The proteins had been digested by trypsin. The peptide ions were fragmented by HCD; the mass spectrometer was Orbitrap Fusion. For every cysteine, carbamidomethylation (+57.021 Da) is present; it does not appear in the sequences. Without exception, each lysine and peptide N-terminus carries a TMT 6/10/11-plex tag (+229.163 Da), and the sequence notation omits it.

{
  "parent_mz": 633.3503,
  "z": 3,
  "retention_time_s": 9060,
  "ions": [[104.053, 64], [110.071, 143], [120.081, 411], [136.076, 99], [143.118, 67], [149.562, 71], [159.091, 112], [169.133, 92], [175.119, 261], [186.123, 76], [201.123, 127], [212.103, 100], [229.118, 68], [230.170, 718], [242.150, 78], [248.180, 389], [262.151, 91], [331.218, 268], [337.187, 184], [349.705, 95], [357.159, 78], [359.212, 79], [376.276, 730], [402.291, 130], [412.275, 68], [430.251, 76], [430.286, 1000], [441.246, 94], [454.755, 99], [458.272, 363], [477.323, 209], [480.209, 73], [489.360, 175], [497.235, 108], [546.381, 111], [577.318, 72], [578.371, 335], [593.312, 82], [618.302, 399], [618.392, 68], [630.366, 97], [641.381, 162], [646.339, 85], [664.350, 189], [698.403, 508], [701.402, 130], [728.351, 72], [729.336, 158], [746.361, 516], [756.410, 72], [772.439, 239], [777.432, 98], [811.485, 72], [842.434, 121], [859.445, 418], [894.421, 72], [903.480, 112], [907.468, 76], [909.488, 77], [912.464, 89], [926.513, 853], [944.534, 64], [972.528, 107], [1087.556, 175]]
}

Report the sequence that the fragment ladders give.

Taking the precursor at m/z 633.3503 with its charge of 3+, we get a neutral mass of 1897.029 Da.

y ions read from the C-terminal end; the starting point is water plus a proton (19.018):
y1 175.119: +156.101 = R
y2 262.151: +87.032 = S
y4 458.272: +196.121 = perhaps P + V (order unknown)
y5 618.302: +160.030 = C(+57.02)
y6 746.361: +128.059 = Q
y7 859.445: +113.084 = L/I
y8 972.528: +113.083 = L/I
y9 1087.556: +115.028 = D
MH+ exceeds the last y ion by 810.48, corresponding to a gap that this step does not resolve

For the b series, read from the N-terminus and start from a proton (1.007):
b1 331.218: +330.211 = T with the terminal +229.16
b2 430.286: +99.068 = V
b4 641.381: +211.095 = perhaps N + P (order unknown)
b5 698.403: +57.022 = G
b6 811.485: +113.082 = L/I
b7 926.513: +115.028 = D

From these steps alone: TV[gap 211.095]GLDLLQC[gap 196.121]SR. Leu and Ile weigh the same, so both are written L.

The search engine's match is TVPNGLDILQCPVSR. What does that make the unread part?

211.095: PN, 211.096 by calculation
196.121: PV, 196.121 by calculation
The whole peptide comes to 1897.029 Da, against 1897.029 measured.

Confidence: confident
Peak identities: 175.119: y1 +R, 262.151: y2 +S, 458.272: y4 +PV, 618.302: y5 +C, 746.361: y6 +Q, 859.445: y7 +L, 972.528: y8 +I, 1087.556: y9 +D, 331.218: b1 +T, 430.286: b2 +V, 641.381: b4 +PN, 698.403: b5 +G, 811.485: b6 +L, 926.513: b7 +D, 441.246: y4-17, 728.351: y6-18, 729.336: y6-17, 412.275: b2-18, 909.488: b7-17, 402.291: a2, 201.123: int. LD-28, 212.103: int. PN, 229.118: int. LD, 242.150: int. LQ, 357.159: int. CPV, 497.235: int. PNGLD, 230.170: tag ion
Probably mixed in: EAFSLFDKDGDGTITTK/4 at m/z 633.85, with 376.276: y1, 430.251: b2, 477.323: y2, 577.318: b3, 578.371: y3, 664.350: b4, 777.432: b5